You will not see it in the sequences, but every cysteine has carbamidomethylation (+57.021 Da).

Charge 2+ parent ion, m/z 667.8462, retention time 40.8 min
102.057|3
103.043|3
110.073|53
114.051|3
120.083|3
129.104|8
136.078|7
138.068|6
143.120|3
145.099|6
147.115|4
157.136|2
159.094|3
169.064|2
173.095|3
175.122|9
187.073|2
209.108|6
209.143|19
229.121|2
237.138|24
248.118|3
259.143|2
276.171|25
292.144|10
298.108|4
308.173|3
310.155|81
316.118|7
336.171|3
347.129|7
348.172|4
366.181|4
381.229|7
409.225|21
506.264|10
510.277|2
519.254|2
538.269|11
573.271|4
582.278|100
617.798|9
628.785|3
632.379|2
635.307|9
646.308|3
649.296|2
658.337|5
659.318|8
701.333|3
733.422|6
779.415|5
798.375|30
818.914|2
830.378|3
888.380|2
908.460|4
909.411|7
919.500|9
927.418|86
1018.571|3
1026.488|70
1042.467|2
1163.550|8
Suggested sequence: LANQELFDQTR (confidence 0.65)
Measured neutral mass: 1333.678 Da
Matched peaks:
102.057|3 [E immonium]
103.043|3 [n/a]
110.073|53 [n/a]
114.051|3 [n/a]
120.083|3 [F immonium]
129.104|8 [n/a]
136.078|7 [n/a]
138.068|6 [n/a]
143.120|3 [n/a]
145.099|6 [n/a]
147.115|4 [n/a]
157.136|2 [a2]
159.094|3 [n/a]
169.064|2 [n/a]
173.095|3 [n/a]
175.122|9 [y1]
187.073|2 [n/a]
209.108|6 [n/a]
209.143|19 [n/a]
229.121|2 [n/a]
237.138|24 [n/a]
248.118|3 [n/a]
259.143|2 [y2-NH3]
276.171|25 [y2]
292.144|10 [n/a]
298.108|4 [n/a]
308.173|3 [n/a]
310.155|81 [n/a]
316.118|7 [n/a]
336.171|3 [n/a]
347.129|7 [n/a]
348.172|4 [n/a]
366.181|4 [n/a]
381.229|7 [n/a]
409.225|21 [b4-H2O]
506.264|10 [n/a]
510.277|2 [n/a]
519.254|2 [n/a]
538.269|11 [b5-H2O]
573.271|4 [n/a]
582.278|100 [n/a]
617.798|9 [n/a]
628.785|3 [n/a]
632.379|2 [n/a]
635.307|9 [n/a]
646.308|3 [n/a]
649.296|2 [n/a]
658.337|5 [n/a]
659.318|8 [n/a]
701.333|3 [n/a]
733.422|6 [n/a]
779.415|5 [y6]
798.375|30 [n/a]
818.914|2 [n/a]
830.378|3 [n/a]
888.380|2 [n/a]
908.460|4 [y7]
909.411|7 [n/a]
919.500|9 [n/a]
927.418|86 [n/a]
1018.571|3 [n/a]
1026.488|70 [n/a]
1042.467|2 [n/a]
1163.550|8 [n/a]

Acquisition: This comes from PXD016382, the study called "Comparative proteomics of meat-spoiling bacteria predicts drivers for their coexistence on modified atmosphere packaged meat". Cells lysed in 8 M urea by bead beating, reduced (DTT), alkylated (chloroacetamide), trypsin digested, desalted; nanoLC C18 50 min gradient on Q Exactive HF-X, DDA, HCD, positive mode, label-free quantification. Experimental condition: material: bacterial cells; medium: meat simulation medium; time: exponential growth phase. Protein digestion was performed with trypsin. Setup: Q Exactive HF-X, HCD.